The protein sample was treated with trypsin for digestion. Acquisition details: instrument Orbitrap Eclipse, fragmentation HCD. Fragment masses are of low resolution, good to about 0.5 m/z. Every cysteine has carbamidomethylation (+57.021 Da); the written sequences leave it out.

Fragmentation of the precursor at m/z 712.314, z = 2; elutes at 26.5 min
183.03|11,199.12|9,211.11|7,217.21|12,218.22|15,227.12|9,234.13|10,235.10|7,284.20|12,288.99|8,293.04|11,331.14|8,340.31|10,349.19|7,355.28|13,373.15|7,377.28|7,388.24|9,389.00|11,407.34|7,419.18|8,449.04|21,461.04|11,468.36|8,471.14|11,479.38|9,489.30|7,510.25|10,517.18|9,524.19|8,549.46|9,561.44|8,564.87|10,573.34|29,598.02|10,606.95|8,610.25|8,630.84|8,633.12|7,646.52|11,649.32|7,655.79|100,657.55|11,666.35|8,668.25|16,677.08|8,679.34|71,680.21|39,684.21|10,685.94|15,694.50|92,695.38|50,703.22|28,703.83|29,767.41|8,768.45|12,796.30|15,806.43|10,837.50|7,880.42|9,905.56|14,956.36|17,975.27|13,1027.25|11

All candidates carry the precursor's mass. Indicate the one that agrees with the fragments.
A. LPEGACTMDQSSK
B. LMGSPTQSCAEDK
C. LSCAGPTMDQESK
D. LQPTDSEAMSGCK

A fits best. How many b and y ions does each candidate match? 12 for A, 6 for B, 4 for C and 1 for D.

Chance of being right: 0.99
Annotated peaks: 183.03: a2+ | 211.11: b2+ | 234.13: y2+ | 340.31: b3+ | 449.04: y4+ | 468.36: b5+ | 610.25: b6-H2O+ | 655.79: y12++ | 677.08: y6-H2O+ | 703.22: precursor-H2O++ | 796.30: y7+ | 956.36: y8+ | 975.27: b9+ | 1027.25: y9+